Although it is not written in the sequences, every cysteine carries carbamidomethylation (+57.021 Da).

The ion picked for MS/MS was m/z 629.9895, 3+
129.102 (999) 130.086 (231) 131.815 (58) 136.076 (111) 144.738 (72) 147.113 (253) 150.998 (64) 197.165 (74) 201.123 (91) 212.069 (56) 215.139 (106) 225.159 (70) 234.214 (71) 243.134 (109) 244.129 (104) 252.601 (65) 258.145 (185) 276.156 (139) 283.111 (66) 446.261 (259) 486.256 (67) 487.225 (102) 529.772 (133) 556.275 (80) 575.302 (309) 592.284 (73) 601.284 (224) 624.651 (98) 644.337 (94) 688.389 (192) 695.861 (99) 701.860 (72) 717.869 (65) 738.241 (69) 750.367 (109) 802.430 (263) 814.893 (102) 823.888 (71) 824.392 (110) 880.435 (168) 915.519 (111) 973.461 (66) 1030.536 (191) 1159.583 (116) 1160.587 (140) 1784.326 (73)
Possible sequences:
- KLEDDKEDLNLEGLEK	firm
Elemental formula: C80H134N20O32 | Precursor error: -0.3 ppm | Backbone bonds with an ion: 14 of 15 | Organism: Trichoplusia ni | Observed mass: 1886.947 Da | Stretches of unproven order: E3-D4
What each peak is: y1 +K (147.113); y2 +E (276.156); y4 +GL (446.261); y5 +E (575.302); y6 +L (688.389); y7 +N (802.430); y8 +L (915.519); y9 +D (1030.536); y10 +E (1159.583); y11++ +K (644.337); y12++ +D (701.860); y14++ +ED (823.888); y15++ +L (880.435); b4 (486.256); b5 +D (601.284); b8++ +KED (487.225); b13++ (750.367); y1-H2O (129.102); y1-NH3 (130.086); y2-H2O (258.145); y14-H2O++ (814.893); b2-NH3 (225.159); b10-NH3++ (592.284); internal LE-CO (215.139); internal LE (243.134); internal DK (244.129); y14++ 13C (824.392); y10 13C (1160.587)

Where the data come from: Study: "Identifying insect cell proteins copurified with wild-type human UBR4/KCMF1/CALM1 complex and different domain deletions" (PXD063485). The sample is from Trichoplusia ni. Sample conditions: strain: High Five cells; material: purified recombinant human UBR4/KCMF1/CALM1 complex with copurified insect proteins; extract: HisTrap affinity and size-exclusion purification. Proteins were subjected to digestion with trypsin. Instrument: Orbitrap Exploris 480 (fragmentation by HCD).